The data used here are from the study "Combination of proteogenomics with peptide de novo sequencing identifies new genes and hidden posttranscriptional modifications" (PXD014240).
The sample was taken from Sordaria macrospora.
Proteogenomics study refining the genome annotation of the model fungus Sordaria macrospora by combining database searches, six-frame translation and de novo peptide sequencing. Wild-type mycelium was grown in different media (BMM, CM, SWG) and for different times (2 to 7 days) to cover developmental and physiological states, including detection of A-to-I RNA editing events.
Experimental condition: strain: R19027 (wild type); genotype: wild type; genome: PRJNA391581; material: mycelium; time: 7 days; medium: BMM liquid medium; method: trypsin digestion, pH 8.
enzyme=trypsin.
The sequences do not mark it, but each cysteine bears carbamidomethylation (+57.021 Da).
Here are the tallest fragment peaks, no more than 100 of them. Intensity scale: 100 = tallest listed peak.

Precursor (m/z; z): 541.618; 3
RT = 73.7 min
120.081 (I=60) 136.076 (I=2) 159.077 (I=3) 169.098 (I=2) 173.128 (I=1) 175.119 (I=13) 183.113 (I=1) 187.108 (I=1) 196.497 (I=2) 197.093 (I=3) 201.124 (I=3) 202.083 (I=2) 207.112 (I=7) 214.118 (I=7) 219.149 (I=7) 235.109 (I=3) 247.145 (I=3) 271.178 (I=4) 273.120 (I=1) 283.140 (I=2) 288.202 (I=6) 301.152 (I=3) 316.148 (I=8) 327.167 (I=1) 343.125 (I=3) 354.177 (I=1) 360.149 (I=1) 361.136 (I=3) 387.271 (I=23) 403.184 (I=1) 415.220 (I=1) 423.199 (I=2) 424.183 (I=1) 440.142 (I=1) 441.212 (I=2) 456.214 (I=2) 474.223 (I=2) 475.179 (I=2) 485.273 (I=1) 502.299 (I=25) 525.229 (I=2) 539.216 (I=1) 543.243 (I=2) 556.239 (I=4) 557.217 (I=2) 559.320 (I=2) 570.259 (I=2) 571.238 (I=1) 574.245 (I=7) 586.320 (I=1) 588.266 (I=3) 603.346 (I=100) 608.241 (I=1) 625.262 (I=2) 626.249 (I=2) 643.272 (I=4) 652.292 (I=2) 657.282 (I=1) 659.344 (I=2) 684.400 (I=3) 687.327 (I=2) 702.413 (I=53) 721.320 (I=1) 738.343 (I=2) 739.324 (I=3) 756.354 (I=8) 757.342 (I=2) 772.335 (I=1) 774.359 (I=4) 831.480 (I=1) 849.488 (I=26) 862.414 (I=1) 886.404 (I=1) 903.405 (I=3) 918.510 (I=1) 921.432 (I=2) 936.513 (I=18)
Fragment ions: 175.12 y1, 288.20 y2, 387.27 y3, 502.30 y4, 603.35 y5, 702.41 y6, 849.49 y7, 936.51 y8, 214.12 b2, 301.15 b3, 574.25 b6, 687.33 b7, 774.36 b8, 921.43 b9, 271.18 y2-NH3, 485.27 y4-NH3, 586.32 y5-NH3, 684.40 y6-H2O, 918.51 y8-H2O, 197.09 b2-NH3, 283.14 b3-H2O, 354.18 b4-H2O, 441.21 b5-H2O, 556.24 b6-H2O, 557.22 b6-NH3, 756.35 b8-H2O, 757.34 b8-NH3, 159.08 internal-SA, 173.13 internal-LS-CO, 183.11 internal-LS-H2O, 201.12 internal-LS, 202.08 internal-NS, 207.11 internal-SF-CO, 219.15 internal-FV-CO, 235.11 internal-SF, 247.15 internal-FV, 273.12 internal-NSA, 316.15 internal-SDL, 360.15 internal-NSAS, 361.14 internal-SASD, 403.18 internal-SDLS, 415.22 internal-VTDV, 120.08 F immonium
Call: VNSASDLSFVTDVIR
Probability: 0.99
Competing matches: none
Explained intensity: 88%; Bonds covered: 11 of 14; Protein: HpcH/HpaI aldolase/citrate lyase domain-containing protein (SMACR_04284, A0A8S9A2R5); Protein positions: 103-117; Taxon: Sordaria macrospora; Precursor neutral mass: 1621.832 Da; Order not fixed by the main ion series: V1-N2, A4-D6